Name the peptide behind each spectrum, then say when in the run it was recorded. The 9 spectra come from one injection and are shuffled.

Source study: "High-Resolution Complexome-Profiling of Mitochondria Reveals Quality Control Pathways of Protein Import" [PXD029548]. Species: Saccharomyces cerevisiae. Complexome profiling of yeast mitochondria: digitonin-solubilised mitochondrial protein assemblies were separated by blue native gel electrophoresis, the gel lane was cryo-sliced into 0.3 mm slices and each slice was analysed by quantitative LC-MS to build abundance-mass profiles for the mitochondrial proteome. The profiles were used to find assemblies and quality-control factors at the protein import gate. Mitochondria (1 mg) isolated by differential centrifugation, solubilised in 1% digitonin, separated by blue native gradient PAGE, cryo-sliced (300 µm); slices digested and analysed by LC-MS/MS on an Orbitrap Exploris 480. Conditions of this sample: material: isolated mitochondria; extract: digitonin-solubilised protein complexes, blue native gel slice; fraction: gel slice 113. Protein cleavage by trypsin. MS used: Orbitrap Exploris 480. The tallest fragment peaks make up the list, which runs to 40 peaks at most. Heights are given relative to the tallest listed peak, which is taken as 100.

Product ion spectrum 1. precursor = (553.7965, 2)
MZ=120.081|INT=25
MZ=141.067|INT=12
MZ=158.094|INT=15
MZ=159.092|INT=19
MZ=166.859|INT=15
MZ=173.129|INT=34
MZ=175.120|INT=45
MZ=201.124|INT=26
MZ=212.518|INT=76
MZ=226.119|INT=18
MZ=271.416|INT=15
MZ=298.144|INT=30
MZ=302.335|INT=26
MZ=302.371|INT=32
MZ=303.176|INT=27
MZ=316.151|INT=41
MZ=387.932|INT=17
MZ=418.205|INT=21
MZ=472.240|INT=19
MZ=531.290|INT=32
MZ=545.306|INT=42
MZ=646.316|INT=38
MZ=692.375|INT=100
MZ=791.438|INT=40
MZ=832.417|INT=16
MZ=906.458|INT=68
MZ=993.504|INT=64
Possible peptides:
1. LSDVFLEQR [0.99]
Matched peaks: 692.375 = y5 | 993.504 = y8 | 175.120 = y1 | 545.306 = y4 | 316.151 = b3 | 791.438 = y6 | 173.129 = a2 | 298.144 = b3-H2O | 303.176 = y2 | 201.124 = b2 | 120.081 = imm. F | 158.094 = y1-NH3
Elution time: 72.1 minutes

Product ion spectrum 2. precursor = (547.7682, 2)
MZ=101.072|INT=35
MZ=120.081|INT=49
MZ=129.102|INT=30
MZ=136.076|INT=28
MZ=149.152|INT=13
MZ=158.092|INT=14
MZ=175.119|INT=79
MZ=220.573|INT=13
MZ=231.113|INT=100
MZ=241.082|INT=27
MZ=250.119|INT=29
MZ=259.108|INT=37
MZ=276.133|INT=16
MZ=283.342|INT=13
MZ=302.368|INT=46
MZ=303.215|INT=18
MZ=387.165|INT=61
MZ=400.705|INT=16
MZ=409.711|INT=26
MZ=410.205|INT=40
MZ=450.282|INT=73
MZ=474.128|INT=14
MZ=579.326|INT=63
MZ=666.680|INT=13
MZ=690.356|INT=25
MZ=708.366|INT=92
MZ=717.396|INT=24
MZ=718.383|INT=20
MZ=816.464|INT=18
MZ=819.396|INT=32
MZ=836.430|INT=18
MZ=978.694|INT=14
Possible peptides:
1. [Gln->pyro-Glu]-QFQEEFKR [0.99]
Matched peaks: 231.113 = a2 | 708.366 = y5 | 175.119 = y1 | 450.282 = y3 | 579.326 = y4 | 387.165 = b3 | 120.081 = imm. F | 410.205 = y6-NH3 2+ | 259.108 = b2 | 101.072 = imm. Q | 819.396 = y6-NH3 | 409.711 = y6-H2O 2+ | 690.356 = y5-H2O | 836.430 = y6 | 303.215 = y2 | 276.133 = int(FQ) | 158.092 = y1-NH3
Elution time: 64.8 minutes

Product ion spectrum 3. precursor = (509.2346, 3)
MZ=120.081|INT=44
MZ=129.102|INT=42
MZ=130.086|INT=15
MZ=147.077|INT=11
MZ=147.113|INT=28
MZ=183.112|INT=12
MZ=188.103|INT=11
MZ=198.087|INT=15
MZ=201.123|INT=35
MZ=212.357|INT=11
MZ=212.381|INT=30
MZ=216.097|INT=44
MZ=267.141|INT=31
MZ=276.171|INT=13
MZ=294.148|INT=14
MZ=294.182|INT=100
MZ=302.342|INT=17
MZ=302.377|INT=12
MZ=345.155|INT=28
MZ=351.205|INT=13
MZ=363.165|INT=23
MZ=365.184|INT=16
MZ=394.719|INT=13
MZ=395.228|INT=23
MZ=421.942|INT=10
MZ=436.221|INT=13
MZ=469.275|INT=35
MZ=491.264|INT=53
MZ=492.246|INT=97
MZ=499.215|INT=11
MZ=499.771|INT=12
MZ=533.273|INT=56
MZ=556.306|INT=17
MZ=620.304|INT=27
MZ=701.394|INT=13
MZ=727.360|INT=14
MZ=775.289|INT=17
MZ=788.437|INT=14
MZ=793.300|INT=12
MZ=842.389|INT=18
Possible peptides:
1. EM[Oxidation]KGDTDISPAAM[Oxidation]K [0.99]
Matched peaks: 533.273 = y5 | 129.102 = y1-H2O | 469.275 = y5-CH4SO | 267.141 = y5 2+ | 147.113 = y1 | 620.304 = y6 | 842.389 = b8-CH4SO | 556.306 = y6-CH4SO | 775.289 = b7-H2O | 365.184 = y3 | 130.086 = y1-NH3 | 294.148 = y2 | 436.221 = y4 | 793.300 = b7
Elution time: 29.2 minutes

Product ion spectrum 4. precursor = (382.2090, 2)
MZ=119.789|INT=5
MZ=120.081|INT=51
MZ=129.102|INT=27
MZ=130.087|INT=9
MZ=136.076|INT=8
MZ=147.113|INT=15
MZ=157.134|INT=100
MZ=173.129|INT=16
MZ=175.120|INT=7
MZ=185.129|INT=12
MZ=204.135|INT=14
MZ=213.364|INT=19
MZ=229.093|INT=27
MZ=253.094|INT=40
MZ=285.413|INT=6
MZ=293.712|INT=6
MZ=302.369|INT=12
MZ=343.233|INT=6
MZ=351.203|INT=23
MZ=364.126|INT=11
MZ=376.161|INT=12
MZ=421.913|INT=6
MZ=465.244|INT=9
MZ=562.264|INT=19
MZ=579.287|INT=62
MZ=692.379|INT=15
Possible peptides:
1. ALNNFGK [0.99]
Matched peaks: 157.134 = a2 | 579.287 = y5 | 120.081 = imm. F | 229.093 = int(NN) | 129.102 = y1-H2O | 351.203 = y3 | 562.264 = y5-NH3 | 147.113 = y1 | 692.379 = y6 | 204.135 = y2 | 185.129 = b2 | 376.161 = int(NNF) | 465.244 = y4 | 130.087 = y1-NH3
Elution time: 37.2 minutes

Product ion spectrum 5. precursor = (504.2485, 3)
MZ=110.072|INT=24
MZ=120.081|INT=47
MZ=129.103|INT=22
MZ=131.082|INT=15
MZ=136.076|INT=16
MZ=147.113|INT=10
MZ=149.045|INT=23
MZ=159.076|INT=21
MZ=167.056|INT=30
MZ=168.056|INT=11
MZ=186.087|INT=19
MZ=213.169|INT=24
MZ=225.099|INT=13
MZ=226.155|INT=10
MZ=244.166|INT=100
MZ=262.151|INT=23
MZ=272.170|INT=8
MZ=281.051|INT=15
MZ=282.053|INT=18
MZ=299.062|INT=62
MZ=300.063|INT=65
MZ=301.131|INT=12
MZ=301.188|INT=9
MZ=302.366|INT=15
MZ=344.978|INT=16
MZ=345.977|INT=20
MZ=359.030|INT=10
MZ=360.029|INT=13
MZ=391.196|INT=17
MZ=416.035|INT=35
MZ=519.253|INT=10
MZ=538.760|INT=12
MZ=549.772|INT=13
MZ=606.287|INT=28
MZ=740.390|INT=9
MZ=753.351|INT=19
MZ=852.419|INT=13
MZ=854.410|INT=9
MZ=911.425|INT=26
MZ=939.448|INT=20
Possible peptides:
1. TGLYHSVFSQESR [0.99]
Matched peaks: 244.166 = a3 | 120.081 = imm. F | 606.287 = y5 | 110.072 = imm. H | 262.151 = y2 | 159.076 = b2 | 939.448 = y8 | 753.351 = y6 | 391.196 = y3 | 136.076 = imm. Y | 131.082 = a2 | 852.419 = y7 | 225.099 = int(HS) | 301.131 = int(YH) | 538.760 = y9 2+ | 519.253 = y4
Elution time: 60.8 minutes

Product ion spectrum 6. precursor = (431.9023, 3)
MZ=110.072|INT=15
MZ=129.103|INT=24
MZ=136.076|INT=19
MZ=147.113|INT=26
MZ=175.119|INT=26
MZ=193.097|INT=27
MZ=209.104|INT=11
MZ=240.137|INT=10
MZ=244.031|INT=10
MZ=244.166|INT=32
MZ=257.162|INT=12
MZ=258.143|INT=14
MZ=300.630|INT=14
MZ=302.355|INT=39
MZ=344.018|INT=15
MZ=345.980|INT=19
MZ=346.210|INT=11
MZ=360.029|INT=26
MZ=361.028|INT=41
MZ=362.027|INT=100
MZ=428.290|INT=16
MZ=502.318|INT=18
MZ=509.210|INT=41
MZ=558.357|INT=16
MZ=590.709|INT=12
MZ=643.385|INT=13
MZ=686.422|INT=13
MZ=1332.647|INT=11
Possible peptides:
1. HADANVQLVAQK [0.99]
Matched peaks: 509.210 = b5 | 147.113 = y1 | 129.103 = y1-H2O | 558.357 = y5 | 110.072 = imm. H | 258.143 = y2-NH3 | 686.422 = y6 | 257.162 = y2-H2O | 209.104 = b2 | 346.210 = y3
Elution time: 39.7 minutes

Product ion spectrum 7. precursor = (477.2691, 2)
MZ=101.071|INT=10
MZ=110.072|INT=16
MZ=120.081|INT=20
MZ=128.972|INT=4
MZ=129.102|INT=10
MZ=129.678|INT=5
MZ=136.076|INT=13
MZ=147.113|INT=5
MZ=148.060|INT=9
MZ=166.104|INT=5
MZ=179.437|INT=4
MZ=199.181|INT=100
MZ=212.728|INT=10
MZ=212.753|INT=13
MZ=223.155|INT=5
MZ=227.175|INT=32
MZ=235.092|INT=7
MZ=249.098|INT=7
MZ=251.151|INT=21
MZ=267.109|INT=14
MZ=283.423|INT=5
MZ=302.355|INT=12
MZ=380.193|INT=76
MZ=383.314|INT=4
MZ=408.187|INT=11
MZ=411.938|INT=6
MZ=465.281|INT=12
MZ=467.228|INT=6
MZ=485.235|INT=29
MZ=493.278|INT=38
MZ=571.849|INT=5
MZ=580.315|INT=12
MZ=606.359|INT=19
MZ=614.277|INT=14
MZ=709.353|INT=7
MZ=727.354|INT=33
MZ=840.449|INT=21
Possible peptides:
1. ILIEHLSE [0.99]
Matched peaks: 199.181 = a2 | 380.193 = int(IEH) | 493.278 = int(LIEH) | 727.354 = y6 | 227.175 = b2 | 485.235 = y4 | 840.449 = y7 | 251.151 = int(HL) | 606.359 = b5 | 110.072 = imm. H | 614.277 = y5 | 267.109 = int(EH) | 148.060 = y1 | 709.353 = y6-H2O | 235.092 = y2 | 249.098 = int(EH-H2O) | 467.228 = y4-H2O | 223.155 = int(HL-CO)
Elution time: 66.2 minutes

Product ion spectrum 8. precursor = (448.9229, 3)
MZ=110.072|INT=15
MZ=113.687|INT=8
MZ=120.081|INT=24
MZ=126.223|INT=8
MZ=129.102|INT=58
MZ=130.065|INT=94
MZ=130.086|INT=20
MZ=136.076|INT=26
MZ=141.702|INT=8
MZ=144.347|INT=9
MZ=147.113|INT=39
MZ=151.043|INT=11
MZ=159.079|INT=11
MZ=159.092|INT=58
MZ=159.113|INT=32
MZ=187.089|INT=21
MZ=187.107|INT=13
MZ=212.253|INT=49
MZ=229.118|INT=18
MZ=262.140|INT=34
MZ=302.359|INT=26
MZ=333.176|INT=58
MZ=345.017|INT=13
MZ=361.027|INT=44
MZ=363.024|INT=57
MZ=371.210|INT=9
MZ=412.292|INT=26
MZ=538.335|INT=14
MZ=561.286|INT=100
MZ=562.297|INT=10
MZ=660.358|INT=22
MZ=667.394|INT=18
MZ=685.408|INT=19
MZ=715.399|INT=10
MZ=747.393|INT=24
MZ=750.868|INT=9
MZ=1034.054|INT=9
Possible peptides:
1. KVALWSVLDADK [0.99]
Matched peaks: 561.286 = y5 | 129.102 = y1-H2O | 159.092 = imm. W | 333.176 = y3 | 147.113 = y1 | 262.140 = y2 | 159.113 = int(SV-CO) | 412.292 = b4 | 747.393 = y7 | 660.358 = y6 | 130.086 = y1-NH3 | 685.408 = b6 | 667.394 = b6-H2O | 229.118 = int(LD) | 187.107 = int(SV) | 371.210 = int(ALW)
Elution time: 87.4 minutes

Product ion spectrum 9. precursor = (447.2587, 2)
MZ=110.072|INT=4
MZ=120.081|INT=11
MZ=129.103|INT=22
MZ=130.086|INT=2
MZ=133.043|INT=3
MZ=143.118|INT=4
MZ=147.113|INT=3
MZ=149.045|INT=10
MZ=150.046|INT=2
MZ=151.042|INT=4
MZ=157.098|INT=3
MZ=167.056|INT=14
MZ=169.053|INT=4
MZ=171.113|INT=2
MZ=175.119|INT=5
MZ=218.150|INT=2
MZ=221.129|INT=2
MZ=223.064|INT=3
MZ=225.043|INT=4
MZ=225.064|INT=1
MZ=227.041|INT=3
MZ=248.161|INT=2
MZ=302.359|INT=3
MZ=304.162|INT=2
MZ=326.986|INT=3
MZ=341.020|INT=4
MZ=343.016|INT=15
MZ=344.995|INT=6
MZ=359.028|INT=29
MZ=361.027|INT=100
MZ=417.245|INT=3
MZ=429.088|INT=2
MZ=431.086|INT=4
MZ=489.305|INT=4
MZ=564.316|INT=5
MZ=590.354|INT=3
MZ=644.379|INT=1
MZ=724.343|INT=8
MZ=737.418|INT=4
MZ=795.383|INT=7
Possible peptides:
1. GVFTAGITK [0.99]
Matched peaks: 129.103 = a2 | 120.081 = imm. F | 737.418 = y7 | 489.305 = y5 | 590.354 = y6 | 147.113 = y1 | 157.098 = b2 | 248.161 = y2 | 130.086 = y1-NH3 | 304.162 = b3
Elution time: 58.3 minutes